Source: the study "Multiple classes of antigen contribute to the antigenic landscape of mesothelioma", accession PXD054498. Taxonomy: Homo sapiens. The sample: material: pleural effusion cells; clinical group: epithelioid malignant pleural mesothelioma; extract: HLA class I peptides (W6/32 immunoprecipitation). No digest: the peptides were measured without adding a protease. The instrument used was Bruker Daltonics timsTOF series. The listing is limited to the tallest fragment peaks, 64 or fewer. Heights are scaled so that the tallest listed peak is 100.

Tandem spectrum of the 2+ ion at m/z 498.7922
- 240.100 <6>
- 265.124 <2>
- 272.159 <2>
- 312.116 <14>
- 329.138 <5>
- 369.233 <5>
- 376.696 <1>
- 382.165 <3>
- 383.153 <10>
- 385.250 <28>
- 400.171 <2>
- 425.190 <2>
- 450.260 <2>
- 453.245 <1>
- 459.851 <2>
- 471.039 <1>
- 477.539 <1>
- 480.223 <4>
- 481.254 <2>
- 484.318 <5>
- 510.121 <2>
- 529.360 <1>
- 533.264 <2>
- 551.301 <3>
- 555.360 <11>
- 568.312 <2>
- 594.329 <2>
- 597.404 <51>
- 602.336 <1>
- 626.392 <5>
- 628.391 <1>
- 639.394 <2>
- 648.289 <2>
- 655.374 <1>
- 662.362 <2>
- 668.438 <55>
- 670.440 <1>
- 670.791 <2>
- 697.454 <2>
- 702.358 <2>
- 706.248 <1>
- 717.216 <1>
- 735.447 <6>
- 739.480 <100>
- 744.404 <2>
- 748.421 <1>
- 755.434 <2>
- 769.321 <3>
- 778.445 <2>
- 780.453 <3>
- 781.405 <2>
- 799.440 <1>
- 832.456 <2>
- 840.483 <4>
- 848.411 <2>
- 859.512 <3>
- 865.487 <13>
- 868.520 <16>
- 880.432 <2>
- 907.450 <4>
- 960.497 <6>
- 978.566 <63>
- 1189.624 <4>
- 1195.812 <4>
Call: QEAAVIPRL
Assignment confidence: confident, 99%
Modified residues: none
Elemental formula: C44H77N13O13
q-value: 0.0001
Organism: Homo sapiens
Peak identities: [(385.250, "y3"), (597.404, "y5"), (668.438, "y6"), (739.480, "y7"), (868.520, "y8"), (329.138, "b3"), (400.171, "b4"), (865.487, "b8"), (240.100, "b2-H2O"), (312.116, "b3-NH3"), (382.165, "b4-H2O"), (383.153, "b4-NH3"), (481.254, "b5-H2O"), (594.329, "b6-H2O")]